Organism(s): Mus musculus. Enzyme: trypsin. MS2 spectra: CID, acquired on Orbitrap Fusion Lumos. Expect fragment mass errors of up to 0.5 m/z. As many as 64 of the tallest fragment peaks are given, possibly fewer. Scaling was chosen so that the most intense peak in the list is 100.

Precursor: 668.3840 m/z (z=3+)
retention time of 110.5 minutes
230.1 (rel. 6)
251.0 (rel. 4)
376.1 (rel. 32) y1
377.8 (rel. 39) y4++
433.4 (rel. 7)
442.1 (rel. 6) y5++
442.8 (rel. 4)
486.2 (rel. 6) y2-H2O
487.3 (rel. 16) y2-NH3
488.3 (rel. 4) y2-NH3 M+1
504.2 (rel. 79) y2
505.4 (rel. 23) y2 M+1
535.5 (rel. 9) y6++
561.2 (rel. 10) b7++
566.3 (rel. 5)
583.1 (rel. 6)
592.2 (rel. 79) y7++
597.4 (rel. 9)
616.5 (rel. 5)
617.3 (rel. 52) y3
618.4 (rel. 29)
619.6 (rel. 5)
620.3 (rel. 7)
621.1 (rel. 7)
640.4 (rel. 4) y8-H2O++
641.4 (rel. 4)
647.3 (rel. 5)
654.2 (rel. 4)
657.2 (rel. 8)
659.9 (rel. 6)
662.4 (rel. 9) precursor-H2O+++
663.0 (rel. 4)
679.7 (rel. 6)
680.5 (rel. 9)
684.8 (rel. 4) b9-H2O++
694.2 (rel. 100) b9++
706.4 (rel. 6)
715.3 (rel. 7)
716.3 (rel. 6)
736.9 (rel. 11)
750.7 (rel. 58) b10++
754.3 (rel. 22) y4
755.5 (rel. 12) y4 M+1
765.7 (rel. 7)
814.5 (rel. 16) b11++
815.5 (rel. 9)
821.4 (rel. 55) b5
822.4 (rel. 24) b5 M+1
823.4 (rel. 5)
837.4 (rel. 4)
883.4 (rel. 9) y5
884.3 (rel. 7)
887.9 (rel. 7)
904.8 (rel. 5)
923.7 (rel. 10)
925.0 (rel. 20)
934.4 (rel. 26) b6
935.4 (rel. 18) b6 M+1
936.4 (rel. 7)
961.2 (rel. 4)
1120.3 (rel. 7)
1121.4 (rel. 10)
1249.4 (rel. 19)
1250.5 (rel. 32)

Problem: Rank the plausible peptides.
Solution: (+229.16)-TVYLDLWEHLQK(+229.16) (99%)

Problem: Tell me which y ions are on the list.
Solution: y1, y2, y3, y4, y5, y6 and y7.

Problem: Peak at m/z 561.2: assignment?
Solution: m/z 561.2 represents b7++, namely the first 7 residues (TVYLDLW), charge 2+.

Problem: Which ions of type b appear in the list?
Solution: b5, b6, b7, b9, b10 and b11.

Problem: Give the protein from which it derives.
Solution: Aminopeptidase N (Anpep, P97449), residues 511 to 522.